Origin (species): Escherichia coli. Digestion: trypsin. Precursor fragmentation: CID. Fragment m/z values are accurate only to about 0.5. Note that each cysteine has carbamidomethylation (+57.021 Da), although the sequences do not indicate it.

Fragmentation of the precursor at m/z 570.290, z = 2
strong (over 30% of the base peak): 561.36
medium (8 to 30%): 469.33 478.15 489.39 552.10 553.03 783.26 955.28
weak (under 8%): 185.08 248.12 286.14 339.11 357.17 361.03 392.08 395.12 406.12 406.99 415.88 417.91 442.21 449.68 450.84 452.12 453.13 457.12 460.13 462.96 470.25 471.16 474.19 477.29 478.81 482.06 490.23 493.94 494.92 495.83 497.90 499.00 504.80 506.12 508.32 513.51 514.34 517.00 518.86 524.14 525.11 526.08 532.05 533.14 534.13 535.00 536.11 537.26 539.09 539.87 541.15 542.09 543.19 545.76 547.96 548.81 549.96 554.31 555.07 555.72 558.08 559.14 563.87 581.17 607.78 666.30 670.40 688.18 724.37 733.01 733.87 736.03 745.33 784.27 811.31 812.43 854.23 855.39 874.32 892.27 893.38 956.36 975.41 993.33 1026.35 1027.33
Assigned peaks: b2 = 185.08; b3 = 286.14; b4-H2O = 339.11; y4 = 452.12; y4 isotope = 453.13; y8-H2O++ = 469.33; y8++ = 478.15; prec-H2O++ = 561.36; y5 = 581.17; y6 = 783.26; y6 isotope = 784.27; y7 = 854.23; y7 isotope = 855.39; b8 = 892.27; b8 isotope = 893.38; y8 = 955.28; y8 isotope = 956.36; b9 = 993.33; y9 = 1026.35; y9 isotope = 1027.33
Assignment: LATAW[Oxidation]EGFTK
Confidence: highly likely, 90%
Mods: oxidation on W5; Formula: C53H78N12O16; Matched intensity: 57%; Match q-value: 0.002